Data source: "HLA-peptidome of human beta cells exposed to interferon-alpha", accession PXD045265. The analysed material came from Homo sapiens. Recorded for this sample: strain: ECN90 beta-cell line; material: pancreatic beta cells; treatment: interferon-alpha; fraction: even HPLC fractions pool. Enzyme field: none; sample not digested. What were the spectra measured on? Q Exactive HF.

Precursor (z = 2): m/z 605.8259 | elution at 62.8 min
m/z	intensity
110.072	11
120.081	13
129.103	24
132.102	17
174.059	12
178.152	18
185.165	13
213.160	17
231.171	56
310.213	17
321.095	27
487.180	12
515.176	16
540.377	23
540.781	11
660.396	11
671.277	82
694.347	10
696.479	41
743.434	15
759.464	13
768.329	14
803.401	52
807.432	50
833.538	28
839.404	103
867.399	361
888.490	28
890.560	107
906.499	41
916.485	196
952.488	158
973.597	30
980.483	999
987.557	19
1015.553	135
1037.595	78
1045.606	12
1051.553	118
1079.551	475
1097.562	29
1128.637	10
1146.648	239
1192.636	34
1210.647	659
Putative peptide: (ac)-MM(ox)GHRPVLVL
Chance of being right: 99%
Modifications: acetylation on the N-terminus and oxidation on M2
Monoisotopic mass: 1209.6362 Da
Backbone bonds with an ion: 9 of 9
Source protein: T-complex protein 1 subunit gamma (CCT3, P49368)
Position in protein: 1-10
Species: Homo sapiens
Measured neutral mass: 1209.637 Da
Order not shown by the fragments: none
Peak assignments: Imm-H = 110.07, y1 = 132.10, b1 = 174.06, y2-H2O = 213.16, y2 = 231.17, PVL internal = 310.21, b2 = 321.10, a4 = 487.18, b4 = 515.18, y5 = 540.38, b5 = 671.28, y6 = 696.48, b6 = 768.33, b7-CH4SO = 803.40, y7 = 833.54, a7 = 839.40, b7 = 867.40, y8 = 890.56, b8-CH4SO = 916.49, a8 = 952.49, y9-CH4SO = 973.60, b8 = 980.48, b9-CH4SO = 1015.55, y9 = 1037.60, a9 = 1051.55, b9 = 1079.55, precursor = 1210.65